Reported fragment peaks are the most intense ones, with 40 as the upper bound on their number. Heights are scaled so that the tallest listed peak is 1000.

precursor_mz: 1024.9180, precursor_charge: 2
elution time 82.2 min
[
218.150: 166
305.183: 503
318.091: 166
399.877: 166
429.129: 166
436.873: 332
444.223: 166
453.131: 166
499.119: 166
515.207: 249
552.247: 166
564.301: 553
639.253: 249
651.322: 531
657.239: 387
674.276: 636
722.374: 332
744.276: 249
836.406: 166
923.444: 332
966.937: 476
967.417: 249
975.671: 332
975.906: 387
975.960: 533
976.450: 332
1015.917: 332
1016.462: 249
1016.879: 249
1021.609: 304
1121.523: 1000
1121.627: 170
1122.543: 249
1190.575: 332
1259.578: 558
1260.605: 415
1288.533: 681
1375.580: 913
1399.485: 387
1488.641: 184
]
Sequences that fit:
* DDSENLSS(ph)PTSNASSTASAK: 0.80
* DDSENLSSPT(ph)SNASSTASAK: 0.15
Marked peaks, taking the likeliest candidate:
218.15 y2
305.18 y3
318.09 b3
429.13 b4-H2O
564.30 y6
651.32 y7
657.24 b6-NH3
722.37 y8
744.28 b7-NH3
836.41 y9
923.44 y10
967.42 y19^2
1015.92 precursor-H2O^2
1121.52 y12
1190.58 y13-H3PO4
1288.53 y13
1375.58 y14
1488.64 y15

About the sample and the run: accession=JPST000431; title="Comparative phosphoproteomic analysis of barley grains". Experimental condition: organism: Hordeum vulgare; material: seed embryo; extract: phosphopeptide enrichment (HAMMOC). The enzyme used for digestion was trypsin. Data acquired on TripleTOF 5600.